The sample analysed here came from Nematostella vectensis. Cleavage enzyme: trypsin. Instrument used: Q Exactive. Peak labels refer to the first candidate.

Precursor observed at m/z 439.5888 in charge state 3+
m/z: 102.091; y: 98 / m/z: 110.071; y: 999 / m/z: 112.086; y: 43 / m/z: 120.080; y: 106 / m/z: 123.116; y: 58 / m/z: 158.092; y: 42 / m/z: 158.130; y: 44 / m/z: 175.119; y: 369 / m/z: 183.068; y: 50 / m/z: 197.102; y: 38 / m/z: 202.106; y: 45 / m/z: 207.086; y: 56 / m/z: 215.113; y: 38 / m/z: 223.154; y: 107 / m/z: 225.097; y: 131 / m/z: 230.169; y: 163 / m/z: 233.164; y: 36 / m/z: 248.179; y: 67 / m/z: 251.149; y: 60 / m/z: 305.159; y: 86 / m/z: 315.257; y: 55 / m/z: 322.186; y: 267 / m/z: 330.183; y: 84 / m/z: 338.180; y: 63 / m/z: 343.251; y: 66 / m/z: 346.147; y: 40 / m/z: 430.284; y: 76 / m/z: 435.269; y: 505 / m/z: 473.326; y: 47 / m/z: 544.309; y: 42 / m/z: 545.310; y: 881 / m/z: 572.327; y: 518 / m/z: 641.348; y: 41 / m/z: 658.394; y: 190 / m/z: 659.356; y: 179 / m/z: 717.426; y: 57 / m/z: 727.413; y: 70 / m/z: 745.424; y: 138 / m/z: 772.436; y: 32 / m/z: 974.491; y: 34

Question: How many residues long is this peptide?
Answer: The peptide is 9 residues long.

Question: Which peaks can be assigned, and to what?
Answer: 110.07 (Imm-H), 545.31 (b(3)), 572.33 (y(4)), 435.27 (y(3)), 175.12 (y(1)), 322.19 (y(2)), 658.39 (b(4)), 659.36 (y(5)), 230.17 (cleaved tag), 745.42 (b(5)), 225.10 (internal SH), 223.15 (internal HI-CO), 120.08 (Imm-F), 305.16 (y(2)-NH3), 330.18 (y(5)²⁺), 430.28 (b(2)), 727.41 (b(5)-H2O), 343.25 (b(1)), 338.18 (internal LSH), 251.15 (internal HI), 717.43 (a(5)), 207.09 (internal SH-H2O), 315.26 (a(1)), 112.09 (Imm-R-NH3), 158.09 (y(1)-NH3), 641.35 (y(5)-H2O), 197.10 (internal SH-CO), 974.49 (y(8)), 772.44 (y(6))

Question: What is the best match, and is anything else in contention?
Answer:
1) [TMT6plex]-LSDLSHIFR	near certain

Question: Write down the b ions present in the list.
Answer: b1, b2, b3, b4 and b5.